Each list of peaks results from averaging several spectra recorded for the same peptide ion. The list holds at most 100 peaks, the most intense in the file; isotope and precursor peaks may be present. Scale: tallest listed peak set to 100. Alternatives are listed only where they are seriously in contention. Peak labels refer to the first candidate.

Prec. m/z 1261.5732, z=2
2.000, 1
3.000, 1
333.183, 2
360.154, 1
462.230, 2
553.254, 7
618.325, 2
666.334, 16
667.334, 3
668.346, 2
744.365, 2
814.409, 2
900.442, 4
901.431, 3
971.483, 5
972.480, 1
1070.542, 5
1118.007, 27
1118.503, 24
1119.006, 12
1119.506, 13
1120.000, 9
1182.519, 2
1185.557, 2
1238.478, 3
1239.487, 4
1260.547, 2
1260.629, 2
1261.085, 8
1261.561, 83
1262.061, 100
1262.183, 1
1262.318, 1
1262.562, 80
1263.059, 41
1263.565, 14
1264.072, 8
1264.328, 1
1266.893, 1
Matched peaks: 333.183 is y2 +WK, 462.230 is y3 +E, 618.325 is y5 +GV, 1238.478 is y10, 1118.007 is y20++, 1182.519 is y21++ +E, 553.254 is b6, 666.334 is b7 +L, 900.442 is b9 +FS, 971.483 is b10 +A, 1070.542 is b11 +V, 1185.557 is b12 +D, 1261.561 is p++, 667.334 is b7 isotope, 668.346 is b7 2nd isotope, 901.431 is b9 isotope, 972.480 is b10 isotope, 1118.503 is y20++ isotope, 1119.006 is y20++ 2nd isotope, 1119.506 is y20++ 3rd isotope, 1239.487 is y10 isotope, 1262.061 is p++ isotope, 1262.562 is p++ 2nd isotope, 1263.059 is p++ 3rd isotope
ID: SAEPPALFSAVDVSEDEC(+57.02)GVEWK, probability 0.99
Backbone bonds with an ion: 12 of 22

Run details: The analysed material came from Zea mays. Method used for fragmentation: CID.